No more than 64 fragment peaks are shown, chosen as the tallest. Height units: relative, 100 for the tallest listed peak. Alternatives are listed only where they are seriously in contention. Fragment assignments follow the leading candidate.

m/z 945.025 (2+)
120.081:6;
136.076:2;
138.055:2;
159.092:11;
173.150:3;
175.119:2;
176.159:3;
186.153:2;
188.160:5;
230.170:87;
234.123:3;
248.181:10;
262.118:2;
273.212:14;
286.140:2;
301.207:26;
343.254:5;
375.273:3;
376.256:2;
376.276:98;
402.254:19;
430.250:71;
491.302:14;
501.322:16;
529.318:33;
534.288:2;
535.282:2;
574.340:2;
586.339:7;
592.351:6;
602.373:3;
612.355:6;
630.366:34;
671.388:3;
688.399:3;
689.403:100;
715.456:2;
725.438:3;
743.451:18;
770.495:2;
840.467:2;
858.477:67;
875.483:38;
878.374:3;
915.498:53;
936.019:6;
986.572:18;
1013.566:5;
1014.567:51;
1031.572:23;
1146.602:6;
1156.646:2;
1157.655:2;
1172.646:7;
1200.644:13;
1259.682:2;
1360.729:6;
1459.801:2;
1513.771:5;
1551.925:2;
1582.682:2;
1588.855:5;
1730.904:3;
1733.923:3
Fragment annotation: 376.276 = y1 | 491.302 = y2 | 592.351 = y3 | 689.403 = y4 | 875.483 = y5 | 1031.572 = y7 | 1146.602 = y8 | 1259.682 = y9 | 1360.729 = y10 | 1459.801 = y11 | 1588.855 = y12 | 301.207 = b1 | 430.250 = b2 | 529.318 = b3 | 630.366 = b4 | 743.451 = b5 | 858.477 = b6 | 915.498 = b7 | 1014.567 = b8 | 1200.644 = b9 | 1513.771 = b12 | 574.340 = y3-H2O | 671.388 = y4-H2O | 1013.566 = y7-H2O | 612.355 = b4-H2O | 725.438 = b5-H2O | 840.467 = b6-H2O | 273.212 = a1 | 402.254 = a2 | 501.322 = a3 | 602.373 = a4 | 715.456 = a5 | 986.572 = a8 | 1172.646 = a9 | 936.019 = precursor-H2O 2+ | 286.140 = int. LDG | 159.092 = W immonium | 230.170 = intact tag
Assignment: [+229.1629]-AEVTLDGVWPTDK[+229.1629]
Chance of being right: 0.99
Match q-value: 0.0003
Taxon: Homo sapiens
Neutral mass: 1888.035 Da
Residues whose order the peaks leave open: none

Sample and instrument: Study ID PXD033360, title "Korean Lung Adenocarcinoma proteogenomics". Origin (species): Homo sapiens. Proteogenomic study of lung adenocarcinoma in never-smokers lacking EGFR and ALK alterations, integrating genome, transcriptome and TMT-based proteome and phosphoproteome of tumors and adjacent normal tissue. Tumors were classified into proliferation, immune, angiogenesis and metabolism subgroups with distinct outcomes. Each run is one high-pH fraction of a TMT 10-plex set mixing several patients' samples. Experimental condition: material: lung tissue; clinical group: never-smoker lung adenocarcinoma without EGFR or ALK alteration; extract: tryptic peptides, high-pH reversed-phase fraction, global proteome; fraction: 15. Protein digestion was performed with trypsin. For these measurements the instrument was Q Exactive and fragmentation was done by HCD.